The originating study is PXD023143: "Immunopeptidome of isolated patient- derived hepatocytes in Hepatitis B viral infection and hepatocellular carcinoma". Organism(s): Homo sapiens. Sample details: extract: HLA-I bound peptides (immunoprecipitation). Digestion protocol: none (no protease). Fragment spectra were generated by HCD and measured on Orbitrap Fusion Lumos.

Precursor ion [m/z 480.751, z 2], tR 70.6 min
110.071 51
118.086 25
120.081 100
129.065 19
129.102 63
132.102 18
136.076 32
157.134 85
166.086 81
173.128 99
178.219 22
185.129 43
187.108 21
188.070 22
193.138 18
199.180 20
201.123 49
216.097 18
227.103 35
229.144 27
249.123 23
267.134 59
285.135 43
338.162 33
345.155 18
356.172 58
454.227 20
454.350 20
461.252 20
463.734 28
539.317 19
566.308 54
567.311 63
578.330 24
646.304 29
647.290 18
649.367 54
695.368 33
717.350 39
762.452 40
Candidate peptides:
#1 HFAPLQTF (prob. 98%)
Calculated mass: 959.4865 Da
Explained intensity: 33%
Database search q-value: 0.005
Measured neutral mass: 959.487 Da
Fragment matches:
110.071 51 H immonium
118.086 25 unassigned
120.081 100 F immonium
129.065 19 unassigned
129.102 63 unassigned
132.102 18 unassigned
136.076 32 unassigned
157.134 85 unassigned
166.086 81 y1
173.128 99 unassigned
178.219 22 unassigned
185.129 43 unassigned
187.108 21 unassigned
188.070 22 unassigned
193.138 18 unassigned
199.180 20 unassigned
201.123 49 unassigned
216.097 18 unassigned
227.103 35 unassigned
229.144 27 unassigned
249.123 23 y2-H2O
267.134 59 y2
285.135 43 b2
338.162 33 b3-H2O
345.155 18 unassigned
356.172 58 b3
454.227 20 unassigned
454.350 20 unassigned
461.252 20 unassigned
463.734 28 unassigned
539.317 19 unassigned
566.308 54 b5
567.311 63 unassigned
578.330 24 unassigned
646.304 29 unassigned
647.290 18 unassigned
649.367 54 unassigned
695.368 33 unassigned
717.350 39 unassigned
762.452 40 unassigned